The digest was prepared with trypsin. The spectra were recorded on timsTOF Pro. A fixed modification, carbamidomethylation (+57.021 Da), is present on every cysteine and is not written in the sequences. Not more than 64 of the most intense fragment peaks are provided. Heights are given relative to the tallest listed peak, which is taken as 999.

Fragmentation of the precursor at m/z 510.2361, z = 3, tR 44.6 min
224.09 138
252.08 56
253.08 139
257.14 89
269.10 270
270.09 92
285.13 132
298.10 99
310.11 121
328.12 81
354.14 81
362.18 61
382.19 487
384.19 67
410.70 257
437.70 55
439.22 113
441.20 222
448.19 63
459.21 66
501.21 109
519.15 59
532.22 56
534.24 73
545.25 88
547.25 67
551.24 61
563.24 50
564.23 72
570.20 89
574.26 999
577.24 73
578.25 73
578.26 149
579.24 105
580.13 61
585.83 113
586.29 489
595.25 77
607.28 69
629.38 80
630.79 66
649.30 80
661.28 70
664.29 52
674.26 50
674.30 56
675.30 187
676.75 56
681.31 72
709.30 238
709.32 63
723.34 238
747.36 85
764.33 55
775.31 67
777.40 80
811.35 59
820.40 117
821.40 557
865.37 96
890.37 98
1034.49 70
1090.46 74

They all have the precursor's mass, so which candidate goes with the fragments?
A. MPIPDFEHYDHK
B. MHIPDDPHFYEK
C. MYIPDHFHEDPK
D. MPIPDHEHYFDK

Best fit: B

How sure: almost certain
Labelled peaks: y9++ 574.26 | y4 586.29 | b3 382.19 | b2 269.10 | y6++ 410.70 | b6 709.30 | y5 723.34 | int. IPDD 441.20 | y4-NH3++ 285.13 | y6 820.40 | y3 439.22 | int. PHFY 545.25 | b9 1090.46 | int. HFYE 577.24 | y7-H2O++ 459.21 | y10++ 630.79 | y5++ 362.18